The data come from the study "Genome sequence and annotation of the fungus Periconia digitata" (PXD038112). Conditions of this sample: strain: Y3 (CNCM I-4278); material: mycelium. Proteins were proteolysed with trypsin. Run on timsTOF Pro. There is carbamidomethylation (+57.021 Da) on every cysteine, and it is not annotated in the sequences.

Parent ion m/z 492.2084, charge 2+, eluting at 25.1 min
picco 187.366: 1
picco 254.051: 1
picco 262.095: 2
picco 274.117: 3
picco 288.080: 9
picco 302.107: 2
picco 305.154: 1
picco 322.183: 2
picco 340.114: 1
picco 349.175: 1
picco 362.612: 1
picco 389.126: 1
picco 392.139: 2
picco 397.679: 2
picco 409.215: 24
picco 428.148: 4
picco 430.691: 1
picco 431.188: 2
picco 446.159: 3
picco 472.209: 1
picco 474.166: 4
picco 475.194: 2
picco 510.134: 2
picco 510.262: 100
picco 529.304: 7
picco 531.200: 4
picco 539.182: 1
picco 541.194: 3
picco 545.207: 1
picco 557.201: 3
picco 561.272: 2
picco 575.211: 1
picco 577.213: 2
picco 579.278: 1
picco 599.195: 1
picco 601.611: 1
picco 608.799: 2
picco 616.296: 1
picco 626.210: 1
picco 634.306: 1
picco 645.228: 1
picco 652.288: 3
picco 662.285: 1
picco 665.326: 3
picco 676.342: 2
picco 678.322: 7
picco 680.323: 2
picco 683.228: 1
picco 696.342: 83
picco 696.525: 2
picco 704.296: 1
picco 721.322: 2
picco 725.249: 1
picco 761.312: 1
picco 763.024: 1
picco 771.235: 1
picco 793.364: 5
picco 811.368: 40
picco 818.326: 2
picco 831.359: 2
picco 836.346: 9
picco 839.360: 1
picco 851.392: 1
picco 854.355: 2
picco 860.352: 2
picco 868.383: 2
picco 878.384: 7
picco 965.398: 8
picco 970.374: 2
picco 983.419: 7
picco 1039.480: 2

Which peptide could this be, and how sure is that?
DGDWTSFR - 99%

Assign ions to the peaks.
288.08 b3 | 305.15 y2-NH3 | 322.18 y2 | 397.68 y6-NH3^2+ | 409.22 y3 | 474.17 b4 | 510.26 y4 | 557.20 b5-H2O | 575.21 b5 | 678.32 y5-H2O | 696.34 y5 | 793.36 y6-H2O | 811.37 y6 | 868.38 y7 | 983.42 parent

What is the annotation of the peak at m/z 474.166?
m/z 474.166 corresponds to b4, i.e. the first 4 residues (DGDW), charge 1+.

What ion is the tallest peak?
The identity of the m/z 510.262 peak is y4: the last 4 residues (TSFR), charge 1+.

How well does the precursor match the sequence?
Calc. m/z 492.2145, error -12.4 ppm.

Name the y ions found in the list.
y2, y3, y4, y5, y6 and y7.